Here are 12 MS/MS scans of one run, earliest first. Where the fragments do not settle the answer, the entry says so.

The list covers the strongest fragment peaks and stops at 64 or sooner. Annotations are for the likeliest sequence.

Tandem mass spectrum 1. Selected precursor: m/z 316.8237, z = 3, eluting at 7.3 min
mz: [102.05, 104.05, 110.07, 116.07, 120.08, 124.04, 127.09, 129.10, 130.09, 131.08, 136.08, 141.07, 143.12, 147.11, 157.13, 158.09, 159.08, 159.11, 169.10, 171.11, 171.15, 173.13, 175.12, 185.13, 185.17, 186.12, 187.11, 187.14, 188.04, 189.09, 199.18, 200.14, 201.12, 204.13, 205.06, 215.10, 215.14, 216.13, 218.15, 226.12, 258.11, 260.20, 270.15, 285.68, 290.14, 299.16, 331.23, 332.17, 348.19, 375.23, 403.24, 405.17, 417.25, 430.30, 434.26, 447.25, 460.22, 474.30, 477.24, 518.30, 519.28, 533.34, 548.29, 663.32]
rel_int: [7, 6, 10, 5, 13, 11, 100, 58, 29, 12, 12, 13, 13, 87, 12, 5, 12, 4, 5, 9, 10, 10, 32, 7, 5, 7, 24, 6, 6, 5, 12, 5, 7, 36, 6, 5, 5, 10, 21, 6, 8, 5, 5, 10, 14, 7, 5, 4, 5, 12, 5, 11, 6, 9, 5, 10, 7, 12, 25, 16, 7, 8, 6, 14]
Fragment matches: 175.12 y1; 417.25 y3; 548.29 y4; 663.32 y5; 332.17 y5²⁺; 158.09 y1-NH3; 159.08 a2; 104.05 imm. M
Top candidate: ADVDMNKR, probability 90%

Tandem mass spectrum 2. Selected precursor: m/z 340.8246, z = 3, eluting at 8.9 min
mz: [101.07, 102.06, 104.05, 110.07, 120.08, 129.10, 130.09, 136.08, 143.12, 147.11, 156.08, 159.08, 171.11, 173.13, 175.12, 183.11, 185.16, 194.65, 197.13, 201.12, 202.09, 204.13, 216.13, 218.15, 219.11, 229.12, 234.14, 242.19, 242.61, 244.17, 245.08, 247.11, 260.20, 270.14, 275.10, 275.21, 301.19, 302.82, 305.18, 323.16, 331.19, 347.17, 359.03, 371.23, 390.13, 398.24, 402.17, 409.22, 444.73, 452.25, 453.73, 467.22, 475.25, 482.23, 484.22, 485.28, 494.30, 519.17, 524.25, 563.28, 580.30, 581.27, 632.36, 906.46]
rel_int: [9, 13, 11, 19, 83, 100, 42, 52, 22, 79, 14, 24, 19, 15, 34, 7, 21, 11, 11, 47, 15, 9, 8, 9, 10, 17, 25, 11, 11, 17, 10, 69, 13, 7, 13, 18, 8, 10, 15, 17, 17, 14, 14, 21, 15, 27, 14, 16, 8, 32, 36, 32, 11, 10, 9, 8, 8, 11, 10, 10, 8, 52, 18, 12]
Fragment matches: 175.12 y1; 347.17 y3; 484.22 y4; 242.61 y4²⁺; 102.06 imm. E; 104.05 imm. M; 110.07 imm. H; 120.08 imm. F
Top candidate: FM(+15.99)ELHGDR, probability 45%; or SHVMTC(+57.02)ASK, probability 5%
Another sequence also explains some of the peaks.

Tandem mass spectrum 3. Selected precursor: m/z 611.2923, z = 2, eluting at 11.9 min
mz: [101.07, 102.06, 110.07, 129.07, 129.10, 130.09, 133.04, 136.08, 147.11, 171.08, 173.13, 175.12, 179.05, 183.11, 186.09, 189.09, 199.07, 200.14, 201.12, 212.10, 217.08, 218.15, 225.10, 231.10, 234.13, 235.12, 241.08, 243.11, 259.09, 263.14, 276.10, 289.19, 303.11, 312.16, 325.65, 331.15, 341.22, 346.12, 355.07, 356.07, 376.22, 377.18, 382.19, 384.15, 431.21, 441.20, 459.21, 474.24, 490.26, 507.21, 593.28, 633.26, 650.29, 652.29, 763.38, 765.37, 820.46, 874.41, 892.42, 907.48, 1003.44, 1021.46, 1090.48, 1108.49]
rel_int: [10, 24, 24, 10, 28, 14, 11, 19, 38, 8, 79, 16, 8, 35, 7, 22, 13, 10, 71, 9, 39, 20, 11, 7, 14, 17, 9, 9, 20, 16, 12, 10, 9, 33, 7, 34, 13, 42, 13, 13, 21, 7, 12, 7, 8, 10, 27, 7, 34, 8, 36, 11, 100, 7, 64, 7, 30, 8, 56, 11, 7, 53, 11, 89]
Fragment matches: 147.11 y1; 218.15 y2; 289.19 y3; 376.22 y4; 490.26 y5; 650.29 y6; 325.65 y6²⁺; 763.38 y7; 382.19 y7²⁺; 892.42 y8; 1021.46 y9; 1108.49 y10; 201.12 b2; 459.21 b4; 129.10 y1-H2O; 130.09 y1-NH3; 200.14 y2-H2O; 633.26 y6-NH3; 874.41 y8-H2O; 1090.48 y10-H2O; 183.11 b2-H2O; 312.16 b3-H2O; 441.20 b4-H2O; 173.13 a2; 431.21 a4; 189.09 SE-CO internal; 199.07 SE-H2O internal; 217.08 SE internal; 231.10 EE-CO internal; 241.08 EE-H2O internal; 259.09 EE internal; 346.12 SEE internal; 102.06 imm. E; 133.04 imm. C(cam)
Top candidate: ISEEIC(+57.02)NSAAK, probability 99%

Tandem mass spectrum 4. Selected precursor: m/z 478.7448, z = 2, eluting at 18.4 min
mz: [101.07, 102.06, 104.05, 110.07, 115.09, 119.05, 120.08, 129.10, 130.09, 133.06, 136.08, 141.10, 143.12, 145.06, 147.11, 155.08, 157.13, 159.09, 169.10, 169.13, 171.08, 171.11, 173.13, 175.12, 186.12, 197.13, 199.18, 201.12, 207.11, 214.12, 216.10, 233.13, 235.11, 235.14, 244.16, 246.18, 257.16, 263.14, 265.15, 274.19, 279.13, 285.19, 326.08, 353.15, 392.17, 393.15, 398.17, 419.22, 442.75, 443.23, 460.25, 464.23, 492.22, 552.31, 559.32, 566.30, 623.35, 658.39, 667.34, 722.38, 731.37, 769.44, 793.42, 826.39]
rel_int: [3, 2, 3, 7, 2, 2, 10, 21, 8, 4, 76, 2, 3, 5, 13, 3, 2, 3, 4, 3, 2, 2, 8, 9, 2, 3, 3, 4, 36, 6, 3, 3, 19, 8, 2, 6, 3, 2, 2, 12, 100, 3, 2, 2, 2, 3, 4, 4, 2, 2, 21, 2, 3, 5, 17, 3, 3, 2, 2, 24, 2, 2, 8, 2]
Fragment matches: 175.12 y1; 274.19 y2; 460.25 y4; 559.32 y5; 722.38 y6; 793.42 y7; 235.11 b2; 398.17 b3; 257.16 y2-NH3; 207.11 a2; 235.14 YV-CO internal; 263.14 YV internal; 102.06 imm. E; 136.08 imm. Y
Top candidate: YAYVGEVR, probability 99%

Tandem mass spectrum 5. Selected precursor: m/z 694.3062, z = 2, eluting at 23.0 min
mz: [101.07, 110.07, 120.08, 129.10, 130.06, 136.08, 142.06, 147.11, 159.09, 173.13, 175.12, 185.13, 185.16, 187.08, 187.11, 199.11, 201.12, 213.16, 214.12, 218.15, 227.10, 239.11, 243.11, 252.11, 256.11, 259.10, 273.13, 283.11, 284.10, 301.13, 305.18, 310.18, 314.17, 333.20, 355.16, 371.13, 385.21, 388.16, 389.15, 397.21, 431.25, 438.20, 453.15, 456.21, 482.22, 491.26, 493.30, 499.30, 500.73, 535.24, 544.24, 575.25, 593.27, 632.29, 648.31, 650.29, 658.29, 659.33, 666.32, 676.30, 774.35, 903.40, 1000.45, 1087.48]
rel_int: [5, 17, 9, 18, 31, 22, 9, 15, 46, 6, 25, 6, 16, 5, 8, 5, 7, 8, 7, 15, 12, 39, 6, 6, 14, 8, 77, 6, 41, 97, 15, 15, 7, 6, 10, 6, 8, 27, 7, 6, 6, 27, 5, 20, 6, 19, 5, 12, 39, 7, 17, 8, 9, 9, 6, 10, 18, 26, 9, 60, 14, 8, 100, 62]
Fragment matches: 175.12 y1; 499.30 y5; 659.33 y6; 774.35 y7; 903.40 y8; 1000.45 y9; 500.73 y9²⁺; 1087.48 y10; 544.24 y10²⁺; 301.13 b2; 388.16 b3; 535.24 y10-H2O²⁺; 284.10 b2-NH3; 371.13 b3-NH3; 273.13 a2; 199.11 PE-CO internal; 227.10 PE internal; 159.09 imm. W
Top candidate: NWSPEDC(+57.02)GPAVR, probability 99%

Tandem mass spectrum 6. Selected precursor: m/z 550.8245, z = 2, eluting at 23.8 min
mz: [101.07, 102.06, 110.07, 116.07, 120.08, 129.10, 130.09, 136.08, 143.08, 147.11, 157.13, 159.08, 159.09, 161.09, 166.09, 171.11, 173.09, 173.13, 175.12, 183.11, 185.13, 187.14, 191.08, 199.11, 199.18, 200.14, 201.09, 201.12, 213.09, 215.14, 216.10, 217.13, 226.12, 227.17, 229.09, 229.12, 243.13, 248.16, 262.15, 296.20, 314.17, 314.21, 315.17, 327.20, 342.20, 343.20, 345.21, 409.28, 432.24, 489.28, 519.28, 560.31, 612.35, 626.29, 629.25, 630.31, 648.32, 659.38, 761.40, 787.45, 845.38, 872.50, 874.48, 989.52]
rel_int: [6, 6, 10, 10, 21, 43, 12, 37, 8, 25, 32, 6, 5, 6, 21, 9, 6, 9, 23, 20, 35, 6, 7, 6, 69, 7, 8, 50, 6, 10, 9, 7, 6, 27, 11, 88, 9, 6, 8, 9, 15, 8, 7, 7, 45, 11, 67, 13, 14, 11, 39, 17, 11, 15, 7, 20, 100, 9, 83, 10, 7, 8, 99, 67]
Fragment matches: 175.12 y1; 262.15 y2; 489.28 y5; 560.31 y6; 659.38 y7; 787.45 y9; 874.48 y10; 227.17 b2; 314.21 b3; 296.20 b3-H2O; 199.18 a2; 216.10 SGA internal; 315.17 SGAV internal
Top candidate: LLSGAVAGAVSR, probability 99%
Source protein: Adenine nucleotide transporter BT1, chloroplastic/mitochondrial (BT1, Q9SUV1); Position in protein: 114-125
Another precursor seems to contribute: IDLIESSPTK, 2+, precursor 551.80. Ions: 147.11 y1; 229.12 b2; 248.16 y2; 342.20 b3; 345.21 y3; 432.24 y4; 519.28 y5; 648.32 y6; 761.40 y7; 989.52 y9

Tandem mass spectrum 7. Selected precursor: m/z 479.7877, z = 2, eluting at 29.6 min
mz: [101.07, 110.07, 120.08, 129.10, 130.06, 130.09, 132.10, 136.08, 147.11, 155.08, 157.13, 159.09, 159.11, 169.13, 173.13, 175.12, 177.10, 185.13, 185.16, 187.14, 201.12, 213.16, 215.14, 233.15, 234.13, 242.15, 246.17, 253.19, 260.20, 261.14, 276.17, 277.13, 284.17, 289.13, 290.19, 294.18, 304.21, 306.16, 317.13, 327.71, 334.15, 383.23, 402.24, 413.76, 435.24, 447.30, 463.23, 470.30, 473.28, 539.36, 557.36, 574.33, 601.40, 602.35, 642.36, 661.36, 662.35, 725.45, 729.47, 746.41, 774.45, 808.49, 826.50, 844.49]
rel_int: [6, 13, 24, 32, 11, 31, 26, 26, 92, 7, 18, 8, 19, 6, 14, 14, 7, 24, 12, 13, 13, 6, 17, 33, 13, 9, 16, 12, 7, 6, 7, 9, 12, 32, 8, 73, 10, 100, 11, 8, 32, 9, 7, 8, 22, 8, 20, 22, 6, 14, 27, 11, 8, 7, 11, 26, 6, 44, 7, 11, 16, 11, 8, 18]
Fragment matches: 175.12 y1; 574.33 y6; 661.36 y7; 774.45 y8; 185.13 b2; 157.13 a2
Top candidate: LALSTALGGR, probability 90%

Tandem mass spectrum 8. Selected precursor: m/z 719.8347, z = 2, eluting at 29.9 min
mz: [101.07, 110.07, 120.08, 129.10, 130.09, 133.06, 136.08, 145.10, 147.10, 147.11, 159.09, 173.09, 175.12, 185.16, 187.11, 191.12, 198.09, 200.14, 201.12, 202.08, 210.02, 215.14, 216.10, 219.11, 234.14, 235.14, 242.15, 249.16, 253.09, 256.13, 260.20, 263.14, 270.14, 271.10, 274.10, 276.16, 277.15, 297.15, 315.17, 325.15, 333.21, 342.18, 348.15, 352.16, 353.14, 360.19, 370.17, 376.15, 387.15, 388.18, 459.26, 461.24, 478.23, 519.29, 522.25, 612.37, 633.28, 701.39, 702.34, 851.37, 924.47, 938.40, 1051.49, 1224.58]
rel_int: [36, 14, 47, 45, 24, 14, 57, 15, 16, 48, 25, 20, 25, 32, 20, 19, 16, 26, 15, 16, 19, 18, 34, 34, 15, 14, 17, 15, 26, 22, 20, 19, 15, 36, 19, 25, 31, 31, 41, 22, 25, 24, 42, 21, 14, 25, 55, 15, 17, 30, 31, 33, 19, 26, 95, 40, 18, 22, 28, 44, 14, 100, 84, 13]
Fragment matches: 147.11 y1; 333.21 y3; 519.29 y4; 851.37 y7; 938.40 y8; 1051.49 y9; 202.08 b3; 388.18 b5; 129.10 y1-H2O; 130.09 y1-NH3; 271.10 b4-H2O; 370.17 b5-H2O; 360.19 a5; 159.09 imm. W
Top candidate: GGSSVISGC(+57.02)DWSVK, probability 99%

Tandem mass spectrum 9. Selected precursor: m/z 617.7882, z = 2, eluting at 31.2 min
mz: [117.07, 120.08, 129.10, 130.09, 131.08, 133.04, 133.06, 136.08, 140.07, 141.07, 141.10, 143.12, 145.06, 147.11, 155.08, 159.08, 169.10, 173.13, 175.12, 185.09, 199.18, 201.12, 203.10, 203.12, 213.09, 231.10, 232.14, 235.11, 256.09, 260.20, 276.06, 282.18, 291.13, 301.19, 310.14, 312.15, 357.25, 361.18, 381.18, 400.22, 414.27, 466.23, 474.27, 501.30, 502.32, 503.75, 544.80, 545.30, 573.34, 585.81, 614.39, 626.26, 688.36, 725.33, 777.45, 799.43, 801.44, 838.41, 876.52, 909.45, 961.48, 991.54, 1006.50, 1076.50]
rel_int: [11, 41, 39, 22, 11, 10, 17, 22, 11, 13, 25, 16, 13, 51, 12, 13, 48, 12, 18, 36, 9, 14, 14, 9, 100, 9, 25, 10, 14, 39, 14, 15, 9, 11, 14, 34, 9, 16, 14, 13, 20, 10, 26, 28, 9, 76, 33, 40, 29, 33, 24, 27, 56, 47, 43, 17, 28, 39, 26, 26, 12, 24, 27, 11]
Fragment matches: 175.12 y1; 232.14 y2; 361.18 y3; 474.27 y4; 573.34 y5; 688.36 y6; 801.44 y7; 961.48 y8; 1076.50 y9; 159.08 b2; 141.07 b2-H2O; 256.09 b3-H2O; 131.08 a2; 133.04 imm. C(cam)
Top candidate: GTDC(+57.02)LDVLEGR, probability 99%
Source protein: Phragmoplastin DRP1C (DRP1C, Q8LF21); Position in protein: 220-230
Another precursor seems to contribute: GSPDVYLSGPIK, 2+, precursor 616.83. Ions: 145.06 b2; 147.11 y1; 260.20 y2; 357.25 y3; 414.27 y4; 501.30 y5; 614.39 y6; 777.45 y7; 876.52 y8; 991.54 y9

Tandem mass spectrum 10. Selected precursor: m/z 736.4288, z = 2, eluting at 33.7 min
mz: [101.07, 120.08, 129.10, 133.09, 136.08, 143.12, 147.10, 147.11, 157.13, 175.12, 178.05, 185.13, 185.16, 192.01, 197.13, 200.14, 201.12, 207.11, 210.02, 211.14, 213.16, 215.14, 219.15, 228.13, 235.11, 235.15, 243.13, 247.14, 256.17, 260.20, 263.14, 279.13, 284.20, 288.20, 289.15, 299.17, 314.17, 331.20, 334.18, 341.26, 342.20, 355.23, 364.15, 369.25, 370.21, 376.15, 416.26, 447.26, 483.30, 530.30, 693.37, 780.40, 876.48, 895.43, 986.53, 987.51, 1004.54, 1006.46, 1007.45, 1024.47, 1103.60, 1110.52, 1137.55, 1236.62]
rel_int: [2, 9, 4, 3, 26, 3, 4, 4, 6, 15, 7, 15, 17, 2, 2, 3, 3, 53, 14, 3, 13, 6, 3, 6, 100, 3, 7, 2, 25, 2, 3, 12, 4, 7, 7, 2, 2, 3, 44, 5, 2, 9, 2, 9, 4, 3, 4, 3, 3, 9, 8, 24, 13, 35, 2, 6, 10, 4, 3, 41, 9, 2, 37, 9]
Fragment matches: 147.11 y1; 260.20 y2; 876.48 y9; 1004.54 y10; 1103.60 y11; 185.13 b2; 256.17 b3; 369.25 b4; 129.10 y1-H2O; 986.53 y10-H2O; 987.51 y10-NH3; 157.13 a2; 341.26 a4; 101.07 imm. Q
Top candidate: IAALVQGSANSSILK, probability 90%

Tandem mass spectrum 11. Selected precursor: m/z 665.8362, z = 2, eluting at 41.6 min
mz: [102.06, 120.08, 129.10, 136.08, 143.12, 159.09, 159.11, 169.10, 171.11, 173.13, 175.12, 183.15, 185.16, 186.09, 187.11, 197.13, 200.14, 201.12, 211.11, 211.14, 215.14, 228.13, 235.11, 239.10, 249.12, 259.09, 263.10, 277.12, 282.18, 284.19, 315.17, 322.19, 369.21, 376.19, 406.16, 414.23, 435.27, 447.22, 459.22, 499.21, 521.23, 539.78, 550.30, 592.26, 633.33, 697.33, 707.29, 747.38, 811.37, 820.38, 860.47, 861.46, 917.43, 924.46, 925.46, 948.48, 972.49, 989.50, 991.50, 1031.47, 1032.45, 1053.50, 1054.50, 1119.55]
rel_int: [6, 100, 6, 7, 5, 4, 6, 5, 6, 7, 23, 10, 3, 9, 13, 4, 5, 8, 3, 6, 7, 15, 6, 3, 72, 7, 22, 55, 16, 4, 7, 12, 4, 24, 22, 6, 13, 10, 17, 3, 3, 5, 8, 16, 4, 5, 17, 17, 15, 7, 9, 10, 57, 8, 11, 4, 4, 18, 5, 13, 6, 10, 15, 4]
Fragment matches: 175.12 y1; 521.23 y3; 592.26 y4; 707.29 y5; 820.38 y6; 917.43 y7; 459.22 y7²⁺; 1031.47 y8; 187.11 b2; 414.23 b4; 169.10 b2-H2O; 282.18 b3-H2O; 159.11 a2; 315.17 SLN internal; 159.09 imm. W
Top candidate: VSLNPIDAC(+57.02)WR, probability 90%
Another precursor seems to contribute: FEELNM(+15.99)DLFR, 2+, precursor 665.31. Ions: 277.12 b2; 322.19 y2; 406.16 b3; 435.27 y3; 550.30 y4; 697.33 y5; 811.37 y6; 924.46 y7; 1053.50 y8

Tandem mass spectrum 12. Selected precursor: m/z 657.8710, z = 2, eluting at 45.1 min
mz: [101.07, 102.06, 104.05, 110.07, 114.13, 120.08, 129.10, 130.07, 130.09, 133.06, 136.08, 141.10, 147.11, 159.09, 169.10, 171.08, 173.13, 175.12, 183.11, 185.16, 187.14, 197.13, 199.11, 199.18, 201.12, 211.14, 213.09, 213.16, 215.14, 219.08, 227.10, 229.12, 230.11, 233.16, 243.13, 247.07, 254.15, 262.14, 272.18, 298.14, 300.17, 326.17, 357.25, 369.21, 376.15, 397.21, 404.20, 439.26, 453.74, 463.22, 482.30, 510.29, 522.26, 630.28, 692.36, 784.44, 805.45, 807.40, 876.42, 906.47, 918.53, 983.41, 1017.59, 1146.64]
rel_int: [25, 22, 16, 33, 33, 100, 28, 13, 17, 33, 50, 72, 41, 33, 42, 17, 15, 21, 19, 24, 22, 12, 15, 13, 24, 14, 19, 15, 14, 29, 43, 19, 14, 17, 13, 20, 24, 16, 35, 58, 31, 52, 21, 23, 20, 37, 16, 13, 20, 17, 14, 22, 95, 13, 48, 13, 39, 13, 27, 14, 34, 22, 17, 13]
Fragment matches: 147.11 y1; 262.14 y2; 522.26 y4; 692.36 y6; 805.45 y7; 918.53 y8; 1017.59 y9; 1146.64 y10; 169.10 b2; 298.14 b3; 397.21 b4; 510.29 b5; 129.10 y1-H2O; 130.09 y1-NH3; 141.10 a2; 369.21 a4; 482.30 a5; 326.17 PEV internal; 376.15 PYD internal; 439.26 PEVI internal; 102.06 imm. E; 136.08 imm. Y
Top candidate: APEVILGLPYDK, probability 99%

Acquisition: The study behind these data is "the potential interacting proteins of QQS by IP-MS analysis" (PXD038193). Source species: Arabidopsis thaliana. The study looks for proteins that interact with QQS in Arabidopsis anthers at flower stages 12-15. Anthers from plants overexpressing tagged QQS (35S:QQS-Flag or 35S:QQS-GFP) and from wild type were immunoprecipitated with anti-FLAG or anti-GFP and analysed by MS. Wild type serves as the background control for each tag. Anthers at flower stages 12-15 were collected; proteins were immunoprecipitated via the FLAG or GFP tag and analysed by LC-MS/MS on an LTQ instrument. Protease for the digest: trypsin. MS instrument: LTQ | fragmentation: HCD.